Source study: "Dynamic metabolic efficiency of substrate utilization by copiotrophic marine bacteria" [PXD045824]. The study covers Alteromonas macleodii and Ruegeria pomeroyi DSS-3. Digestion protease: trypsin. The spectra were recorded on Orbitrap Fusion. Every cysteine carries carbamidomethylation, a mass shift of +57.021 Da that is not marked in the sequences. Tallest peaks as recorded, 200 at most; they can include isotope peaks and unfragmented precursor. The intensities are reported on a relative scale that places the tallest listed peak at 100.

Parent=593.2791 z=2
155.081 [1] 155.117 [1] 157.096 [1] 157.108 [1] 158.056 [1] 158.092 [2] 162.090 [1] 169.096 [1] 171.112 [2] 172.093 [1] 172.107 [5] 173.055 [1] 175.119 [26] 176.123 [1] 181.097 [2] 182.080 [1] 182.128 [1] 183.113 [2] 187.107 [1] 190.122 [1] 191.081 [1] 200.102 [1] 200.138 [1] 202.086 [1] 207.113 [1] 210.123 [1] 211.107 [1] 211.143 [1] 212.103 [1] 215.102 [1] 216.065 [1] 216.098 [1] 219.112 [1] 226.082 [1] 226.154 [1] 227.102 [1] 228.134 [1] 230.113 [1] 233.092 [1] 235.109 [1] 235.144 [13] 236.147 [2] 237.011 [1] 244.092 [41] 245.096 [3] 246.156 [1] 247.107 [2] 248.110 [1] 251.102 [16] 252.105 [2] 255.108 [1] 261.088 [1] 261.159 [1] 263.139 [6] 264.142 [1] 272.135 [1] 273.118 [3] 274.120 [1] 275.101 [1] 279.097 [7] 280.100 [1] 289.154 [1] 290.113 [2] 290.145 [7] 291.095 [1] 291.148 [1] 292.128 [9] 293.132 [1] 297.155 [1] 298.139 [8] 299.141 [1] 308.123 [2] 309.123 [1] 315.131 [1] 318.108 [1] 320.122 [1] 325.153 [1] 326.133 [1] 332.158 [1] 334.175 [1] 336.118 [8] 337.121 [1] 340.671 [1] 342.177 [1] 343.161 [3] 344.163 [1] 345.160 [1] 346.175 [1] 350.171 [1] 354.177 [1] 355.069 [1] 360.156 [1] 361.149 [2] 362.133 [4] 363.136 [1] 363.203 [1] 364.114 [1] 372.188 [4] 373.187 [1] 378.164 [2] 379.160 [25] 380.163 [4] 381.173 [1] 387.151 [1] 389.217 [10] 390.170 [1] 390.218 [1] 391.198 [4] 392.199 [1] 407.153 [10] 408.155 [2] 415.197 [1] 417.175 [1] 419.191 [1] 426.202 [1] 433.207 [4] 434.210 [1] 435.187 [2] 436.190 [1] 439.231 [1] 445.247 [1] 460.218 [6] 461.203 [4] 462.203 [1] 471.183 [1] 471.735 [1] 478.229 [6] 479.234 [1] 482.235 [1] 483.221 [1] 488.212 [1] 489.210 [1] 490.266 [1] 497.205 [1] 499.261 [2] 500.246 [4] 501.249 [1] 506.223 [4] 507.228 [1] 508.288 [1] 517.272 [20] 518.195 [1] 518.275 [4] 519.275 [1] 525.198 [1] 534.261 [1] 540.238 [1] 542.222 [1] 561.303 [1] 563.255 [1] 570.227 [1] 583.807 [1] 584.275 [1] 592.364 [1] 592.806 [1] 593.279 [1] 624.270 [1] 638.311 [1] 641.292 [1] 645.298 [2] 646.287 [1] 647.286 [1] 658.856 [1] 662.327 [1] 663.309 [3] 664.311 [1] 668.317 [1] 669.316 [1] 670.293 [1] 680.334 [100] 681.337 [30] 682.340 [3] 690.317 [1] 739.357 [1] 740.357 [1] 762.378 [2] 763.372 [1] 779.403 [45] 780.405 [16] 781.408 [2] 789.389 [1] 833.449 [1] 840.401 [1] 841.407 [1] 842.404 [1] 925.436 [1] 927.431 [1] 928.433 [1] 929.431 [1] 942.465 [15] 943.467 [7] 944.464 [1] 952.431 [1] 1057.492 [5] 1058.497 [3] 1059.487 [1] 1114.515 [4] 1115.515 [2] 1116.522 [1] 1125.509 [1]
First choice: AGDYVYQVDR
How sure: secure
Modified residues: none
Molecular formula: C52H76N14O18
Precursor error: -2.2 ppm
Matched intensity: 85%
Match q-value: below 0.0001
From protein: Excinuclease ABC subunit A (SPO2213a, V5V0K4)
Location: 104-113
Protein's organism: Ruegeria pomeroyi
Neutral mass: 1184.544 Da
Order not shown by the fragments: none
Fragment ions: 680.33 [y5], 779.40 [y6], 244.09 [b3], 681.34 [y5 iso1], 175.12 [y1], 379.16 [a4], 517.27 [y4], 780.41 [y6 iso1], 251.10 [internal DY-CO], 942.47 [y7], 235.14 [internal YV-CO], 407.15 [b4], 389.22 [y3], 292.13 [internal YQ], 336.12 [internal GDY], 279.10 [internal DY], 943.47 [y7 iso1], 290.15 [y2], 478.23 [a5], 263.14 [internal YV], 1057.49 [y8], 518.28 [y4 iso1], 391.20 [internal VYQ], 380.16 [a4 iso1], 372.19 [y3-NH3], 506.22 [b5], 500.25 [y4-NH3], 1114.52 [y9], 245.10 [b3 iso1], 682.34 [y5 iso2], 343.16 [internal QVD], 663.31 [y5-NH3], 273.12 [y2-NH3], 1058.50 [y8 iso1], 1115.52 [y9 iso1], 499.26 [y4-H2O], 252.11 [internal DY-CO iso1], 158.09 [y1-NH3], 435.19 [internal GDYV], 378.16 [internal DYV], 781.41 [y6 iso2], 762.38 [y6-NH3], 236.15 [internal YV-CO iso1], 408.16 [b4 iso1], 944.46 [y7 iso2], 390.22 [y3 iso1], 228.13 [internal QV], 176.12 [y1 iso1], 337.12 [internal GDY iso1], 488.21 [b5-H2O], 264.14 [internal YV iso1], 507.23 [b5 iso1], 479.23 [a5 iso1], 344.16 [internal QVD iso1], 173.06 [internal GD], 332.16 [y5-NH3^2], 200.14 [internal QV-CO], 373.19 [y3-NH3 iso1], 664.31 [y5-NH3 iso1], 226.08 [b3-H2O], 662.33 [y5-H2O], 293.13 [internal YQ iso1], 280.10 [internal DY iso1], 291.15 [y2 iso1], 436.19 [internal GDYV iso1], 501.25 [y4-NH3 iso1], 392.20 [internal VYQ iso1], 340.67 [y5^2], 593.28 [parent^2], 1116.52 [y9 iso2], 584.28 [parent-H2O^2], 925.44 [y7-NH3], 157.11 [y1-H2O], 426.20 [internal YVY], 187.11 [internal VD-CO], 216.10 [a3], 519.28 [y4 iso2], 215.10 [internal VD], 274.12 [y2-NH3 iso1], 272.14 [y2-H2O], 471.74 [y7^2], 490.27 [internal VYQV]